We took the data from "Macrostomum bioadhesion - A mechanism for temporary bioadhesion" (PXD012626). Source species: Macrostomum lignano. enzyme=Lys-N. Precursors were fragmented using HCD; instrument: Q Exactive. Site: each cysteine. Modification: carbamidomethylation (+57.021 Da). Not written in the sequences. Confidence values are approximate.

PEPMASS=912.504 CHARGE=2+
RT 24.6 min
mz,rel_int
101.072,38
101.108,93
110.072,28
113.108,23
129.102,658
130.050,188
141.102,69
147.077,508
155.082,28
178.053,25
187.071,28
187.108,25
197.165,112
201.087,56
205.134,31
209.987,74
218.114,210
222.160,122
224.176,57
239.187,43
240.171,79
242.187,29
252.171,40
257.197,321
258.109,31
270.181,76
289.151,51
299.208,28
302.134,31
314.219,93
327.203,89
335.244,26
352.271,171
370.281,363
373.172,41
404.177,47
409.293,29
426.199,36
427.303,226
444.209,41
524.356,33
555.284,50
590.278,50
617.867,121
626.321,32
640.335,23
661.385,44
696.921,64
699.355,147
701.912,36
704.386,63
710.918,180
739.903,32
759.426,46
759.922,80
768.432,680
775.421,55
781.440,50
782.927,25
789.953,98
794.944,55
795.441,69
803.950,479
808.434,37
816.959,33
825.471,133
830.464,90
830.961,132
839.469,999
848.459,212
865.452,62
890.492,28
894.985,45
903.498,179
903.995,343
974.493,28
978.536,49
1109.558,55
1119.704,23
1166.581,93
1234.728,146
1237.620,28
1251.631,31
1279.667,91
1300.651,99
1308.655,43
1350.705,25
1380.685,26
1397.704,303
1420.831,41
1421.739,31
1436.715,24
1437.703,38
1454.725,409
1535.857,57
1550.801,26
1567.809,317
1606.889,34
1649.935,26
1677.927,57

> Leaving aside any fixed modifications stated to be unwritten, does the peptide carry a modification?
Nope.

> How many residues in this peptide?
A total of 17 residues.

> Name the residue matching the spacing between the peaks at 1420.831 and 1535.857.
Subtraction gives 115.026, which matches the residue mass of aspartate (D) (115.027).

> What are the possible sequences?
KKLGPPTQRLDSVDAAQ
Confidence: confident, 99%

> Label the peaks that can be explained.
101.072 Imm-Q, 101.108 a1, 130.050 y1-17, 147.077 y1, 155.082 internal GP, 187.071 internal DA, 187.108 internal SV, 201.087 y2-17, 218.114 y2, 239.187 b2-18, 240.171 b2-17, 242.187 internal KL, 257.197 b2, 258.109 internal DAA, 289.151 y3, 299.208 internal KLG, 302.134 internal DSV, 352.271 b3-18, 370.281 b3, 373.172 internal SVDA, 404.177 y4, 409.293 b4-18, 427.303 b4, 524.356 b5, 590.278 y6, 617.867 b11^2+, 661.385 b12^2+, 699.355 y13^2+, 701.912 b13-18^2+, 710.918 b13^2+, 759.426 b14-18^2+, 759.922 b14-17^2+, 768.432 b14^2+, 794.944 b15-18^2+, 795.441 b15-17^2+, 803.950 b15^2+, 830.464 b16-18^2+, 830.961 b16-17^2+, 839.469 b16^2+, 848.459 y16^2+, 903.498 precursor-18^2+, 903.995 precursor-17^2+, 974.493 y9, 1119.704 b10, 1234.728 b11, 1300.651 y12, 1380.685 y13-17, 1397.704 y13, 1420.831 b13, 1436.715 y14-18, 1437.703 y14-17, 1454.725 y14, 1535.857 b14, 1567.809 y15, 1606.889 b15, 1649.935 a16, 1677.927 b16